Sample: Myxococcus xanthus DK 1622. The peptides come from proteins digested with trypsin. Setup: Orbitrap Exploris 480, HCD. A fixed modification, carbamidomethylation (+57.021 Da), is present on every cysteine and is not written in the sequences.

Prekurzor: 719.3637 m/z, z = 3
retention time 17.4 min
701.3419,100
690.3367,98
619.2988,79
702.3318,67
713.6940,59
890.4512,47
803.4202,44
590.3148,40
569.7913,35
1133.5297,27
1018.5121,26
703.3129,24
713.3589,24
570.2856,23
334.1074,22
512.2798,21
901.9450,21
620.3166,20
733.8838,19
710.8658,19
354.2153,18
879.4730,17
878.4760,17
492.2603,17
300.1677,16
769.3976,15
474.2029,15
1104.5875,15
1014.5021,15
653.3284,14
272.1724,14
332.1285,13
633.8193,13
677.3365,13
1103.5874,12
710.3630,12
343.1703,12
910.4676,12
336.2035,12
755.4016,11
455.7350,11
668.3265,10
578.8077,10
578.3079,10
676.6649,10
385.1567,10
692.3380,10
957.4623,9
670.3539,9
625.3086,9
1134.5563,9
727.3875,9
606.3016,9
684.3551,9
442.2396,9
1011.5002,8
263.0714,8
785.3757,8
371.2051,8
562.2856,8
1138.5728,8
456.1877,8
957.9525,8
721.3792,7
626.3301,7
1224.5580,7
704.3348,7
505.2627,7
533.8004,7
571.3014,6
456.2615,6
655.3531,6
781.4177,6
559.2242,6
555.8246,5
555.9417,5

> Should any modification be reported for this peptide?
No modifications to list.

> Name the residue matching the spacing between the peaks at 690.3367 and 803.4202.
Measured gap 113.0835 versus residue mass 113.0841: a match to leucine or isoleucine (L/I).

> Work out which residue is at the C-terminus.
Arginine, written R.

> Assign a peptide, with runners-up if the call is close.
KPQPSDKEIDQSLAGNLCR (almost certain, 99%)

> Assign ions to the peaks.
y6 690.3367
y5 619.2988
precursor-NH3+++ 713.6940
y8 890.4512
y7 803.4202
b10++ 569.7913
y10 1133.5297
y9 1018.5121
precursor-H2O+++ 713.3589
b9++ 512.2798
y16++ 901.9450
b13++ 733.8838
b3 354.2153
b14++ 769.3976
y18++ 1014.5021
b6 653.3284
b11++ 633.8193
b12++ 677.3365
b8 910.4676
b3-H2O 336.2035
b8++ 455.7350
b12-H2O++ 668.3265
y18+++ 676.6649
y17-NH3++ 957.4623
b11-NH3++ 625.3086
y4 562.2856
b10 1138.5728
b7 781.4177